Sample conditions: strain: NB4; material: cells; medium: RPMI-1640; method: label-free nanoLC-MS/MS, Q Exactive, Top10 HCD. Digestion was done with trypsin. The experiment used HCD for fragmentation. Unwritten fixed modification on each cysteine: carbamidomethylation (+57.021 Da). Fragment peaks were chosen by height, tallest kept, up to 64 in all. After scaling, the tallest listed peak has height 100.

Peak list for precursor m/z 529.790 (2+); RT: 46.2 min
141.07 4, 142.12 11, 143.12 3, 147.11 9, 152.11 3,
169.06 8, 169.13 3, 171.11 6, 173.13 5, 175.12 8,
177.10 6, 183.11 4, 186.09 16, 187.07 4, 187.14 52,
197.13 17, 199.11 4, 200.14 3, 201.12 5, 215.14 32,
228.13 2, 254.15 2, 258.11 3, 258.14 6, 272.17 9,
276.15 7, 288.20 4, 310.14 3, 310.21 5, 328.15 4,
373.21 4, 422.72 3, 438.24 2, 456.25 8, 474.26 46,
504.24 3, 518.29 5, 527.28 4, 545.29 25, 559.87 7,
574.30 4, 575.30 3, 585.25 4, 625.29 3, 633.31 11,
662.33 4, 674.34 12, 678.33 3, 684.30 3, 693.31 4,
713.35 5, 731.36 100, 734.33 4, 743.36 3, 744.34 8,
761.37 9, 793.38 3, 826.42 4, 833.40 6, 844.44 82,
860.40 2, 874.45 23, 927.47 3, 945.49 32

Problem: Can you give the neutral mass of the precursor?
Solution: Take the m/z, subtract 1.00728, multiply what remains by 2, and you get 1057.565 Da.

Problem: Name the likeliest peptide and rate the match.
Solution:
1. ITIGQ[+0.9840]APTEK, probability 99%

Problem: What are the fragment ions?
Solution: internal IG-CO (143.12) | y1 (147.11) | internal IG (171.11) | internal GQ[+0.9840] (187.07) | a2 (187.14) | b2-H2O (197.13) | internal PT (199.11) | b2 (215.14) | internal GQ[+0.9840]A (258.11) | y2-H2O (258.14) | y2 (276.15) | internal PTE-H2O (310.14) | b3-H2O (310.21) | internal PTE (328.15) | y8^2+ (422.72) | y4-H2O (456.25) | y4 (474.26) | y5-H2O (527.28) | y5 (545.29) | y6 (674.34) | y7-H2O (713.35) | y7 (731.36) | y8-H2O (826.42) | y8 (844.44) | y9-H2O (927.47) | y9 (945.49)

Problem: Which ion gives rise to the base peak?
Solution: m/z 731.36 is labelled y7, which refers to the last 7 residues (GQAPTEK), charge 1+.

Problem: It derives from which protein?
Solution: C-1-tetrahydrofolate synthase, cytoplasmic (MTHFD1, P11586), residues 544 to 553.